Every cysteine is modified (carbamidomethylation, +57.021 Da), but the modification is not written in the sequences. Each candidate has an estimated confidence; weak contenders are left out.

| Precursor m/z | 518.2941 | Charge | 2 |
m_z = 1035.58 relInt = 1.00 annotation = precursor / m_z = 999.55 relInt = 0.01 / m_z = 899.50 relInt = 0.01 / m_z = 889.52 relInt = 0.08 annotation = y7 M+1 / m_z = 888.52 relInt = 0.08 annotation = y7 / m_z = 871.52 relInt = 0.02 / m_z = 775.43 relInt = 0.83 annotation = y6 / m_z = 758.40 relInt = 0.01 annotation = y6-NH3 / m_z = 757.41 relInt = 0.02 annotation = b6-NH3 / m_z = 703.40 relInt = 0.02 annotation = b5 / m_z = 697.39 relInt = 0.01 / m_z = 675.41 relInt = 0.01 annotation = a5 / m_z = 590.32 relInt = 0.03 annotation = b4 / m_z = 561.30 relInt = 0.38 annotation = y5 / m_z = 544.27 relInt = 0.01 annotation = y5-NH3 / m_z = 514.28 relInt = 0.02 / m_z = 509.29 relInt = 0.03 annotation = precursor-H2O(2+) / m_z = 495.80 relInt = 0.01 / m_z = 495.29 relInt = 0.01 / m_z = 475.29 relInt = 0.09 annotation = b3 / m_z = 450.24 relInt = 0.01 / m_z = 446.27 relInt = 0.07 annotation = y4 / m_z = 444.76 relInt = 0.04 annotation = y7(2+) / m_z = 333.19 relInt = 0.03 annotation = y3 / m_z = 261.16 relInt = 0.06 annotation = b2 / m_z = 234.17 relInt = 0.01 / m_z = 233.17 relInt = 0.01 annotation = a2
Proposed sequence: FLK[hydroxyisobutyryl]DLASR
Certainty: probable
Other contenders: none close
Formula: C47H78N12O14
Intensity explained: 96%
Bonds covered: 5 of 7
Precursor neutral mass: 1034.574 Da

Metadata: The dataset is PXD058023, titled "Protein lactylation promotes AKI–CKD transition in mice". The sample is from Mus musculus. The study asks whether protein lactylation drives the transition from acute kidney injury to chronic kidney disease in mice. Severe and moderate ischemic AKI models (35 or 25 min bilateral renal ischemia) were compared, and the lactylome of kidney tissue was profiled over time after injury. Sample details: material: kidney. The protein sample was treated with trypsin for digestion. The data come from timsTOF Pro. These are deconvoluted peaks, so an ion of higher charge, the precursor included, can appear at its 1+ m/z.